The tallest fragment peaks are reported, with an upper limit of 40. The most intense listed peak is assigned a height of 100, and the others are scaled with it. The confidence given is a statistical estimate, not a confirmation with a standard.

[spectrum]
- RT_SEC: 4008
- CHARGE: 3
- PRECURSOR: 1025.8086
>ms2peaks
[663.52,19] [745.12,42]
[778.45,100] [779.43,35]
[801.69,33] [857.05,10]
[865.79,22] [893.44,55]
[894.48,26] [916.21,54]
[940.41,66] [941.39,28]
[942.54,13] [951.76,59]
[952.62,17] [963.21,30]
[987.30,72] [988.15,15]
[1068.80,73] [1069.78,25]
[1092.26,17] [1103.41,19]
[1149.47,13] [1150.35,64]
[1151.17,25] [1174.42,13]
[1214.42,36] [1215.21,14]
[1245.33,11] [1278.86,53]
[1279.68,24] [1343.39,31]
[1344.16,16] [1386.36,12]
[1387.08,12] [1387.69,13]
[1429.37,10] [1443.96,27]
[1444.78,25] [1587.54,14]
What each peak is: y6 (778.45); y7 +D (893.44); y9^2 +YK(itraq8) (745.12); y10^2 +L (801.69); y11^2 +Q (865.79); y12^2 +T (916.21); y13^2 +A (951.76); y14^2 +A (987.30); y15^2 +Y (1068.80); y16^2 +Y (1150.35); y17^2 +Q (1214.42); y18^2 +E (1278.86); y19^2 +E (1343.39); y21^2 +NS (1443.96); y21^3 (963.21); b7 (940.41); b8 +Y (1103.41); b9 +A (1174.42); b10 +A (1245.33); b13 +TQL (1587.54); b15^2 +YK(itraq8) (1092.26); b16^2 +D (1149.47); y8^2 or y5-18 (663.52); b20^2 or y20^2 (1387.08); y6 M+1 (779.43); y7 M+1 (894.48); b7 M+1 (941.39)
Peptide call: (ac)-M(ox)NSEEQYYAATQLYK(itraq8)DPC(cam)AFQR
Conf.: confident, 99%
PTMs: acetylation on the N-terminus, oxidation on M1, an iTRAQ 8-plex tag on K15 and carbamidomethylation on C18; Formula: C127[13C]7H199N34[15N]O44S2; Theoretical neutral mass: 3074.4057 Da; Bond coverage: 14 of 21; Stretches of unproven order: N2-S3, Y14-K15, P17-R22

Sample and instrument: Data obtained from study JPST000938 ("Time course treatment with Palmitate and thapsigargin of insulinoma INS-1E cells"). Sample source (organism): Rattus rattus. The sample: material: INS-1E insulinoma cells; strain: INS-1E. Enzymatic digestion was performed using trypsin. Mass spectrometer LTQ Orbitrap Velos, fragmentation CID. Fragment tolerance: 0.5 m/z.